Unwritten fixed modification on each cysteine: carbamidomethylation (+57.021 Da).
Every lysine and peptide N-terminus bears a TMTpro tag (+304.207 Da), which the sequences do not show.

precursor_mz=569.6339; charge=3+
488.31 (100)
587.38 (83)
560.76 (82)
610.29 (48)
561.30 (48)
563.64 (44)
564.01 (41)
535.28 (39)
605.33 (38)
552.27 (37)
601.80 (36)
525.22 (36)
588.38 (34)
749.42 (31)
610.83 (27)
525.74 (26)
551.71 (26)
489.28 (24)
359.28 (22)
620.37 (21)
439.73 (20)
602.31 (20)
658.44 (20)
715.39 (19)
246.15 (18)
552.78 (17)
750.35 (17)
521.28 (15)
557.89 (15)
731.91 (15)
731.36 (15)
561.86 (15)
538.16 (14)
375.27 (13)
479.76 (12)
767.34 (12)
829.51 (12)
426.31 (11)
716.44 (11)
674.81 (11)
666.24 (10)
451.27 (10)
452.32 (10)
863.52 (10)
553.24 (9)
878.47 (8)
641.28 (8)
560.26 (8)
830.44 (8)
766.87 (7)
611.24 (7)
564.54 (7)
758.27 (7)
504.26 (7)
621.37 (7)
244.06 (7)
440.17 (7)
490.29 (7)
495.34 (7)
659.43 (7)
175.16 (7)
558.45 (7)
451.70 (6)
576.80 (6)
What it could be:
1. SEVEENGAVEIAR (confidence 0.99)
Modified residues: only the fixed ones | Formula: C65[13C]7H120N18[15N]2O27 | Monoisotopic mass: 1705.8807 Da | Precursor mass error: -0.5 ppm | Matched intensity: 54% | Cleavages seen: 11 of 12 | Precursor neutral mass: 1705.880 Da | Order taken from the database: S1-E2
Annotation: 175.16 = y(1); 246.15 = y(2); 359.28 = y(3); 479.76 = y(9)++; 488.31 = y(4); 489.28 = y(4) isotope; 521.28 = b(2); 525.22 = b(7)++; 560.76 = b(8)++; 563.64 = precursor-H2O+++; 587.38 = y(5); 588.38 = y(5) isotope; 610.29 = b(9)++; 620.37 = b(3); 621.37 = b(3) isotope; 658.44 = y(6); 659.43 = y(6) isotope; 674.81 = b(10)++; 715.39 = y(7); 716.44 = y(7) isotope; 731.36 = b(4)-H2O or b(11)++; 749.42 = b(4); 750.35 = b(4) isotope; 766.87 = b(12)++; 829.51 = y(8); 830.44 = y(8) isotope; 878.47 = b(5)

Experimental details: Sample: Homo sapiens. Sample conditions: strain: Ramos; material: cells; extract: streptavidin enrichment of probe-labelled proteins (protein-directed ABPP); method: TMT multiplex, MS3, Orbitrap; multiplexed conditions: DMSO or competitors FWG-1A, FWG-1B, FWG-2A, FWG-2B (50 µM, 3 h) followed by alkyne probes FWG-3A, FWG-3B, FWG-4A, FWG-4B (10 µM, 1 h); fraction: 02. Proteins were proteolysed with trypsin. Tandem mass spectra were obtained by CID. Fragments were measured at unit resolution, so match them within 0.5 m/z.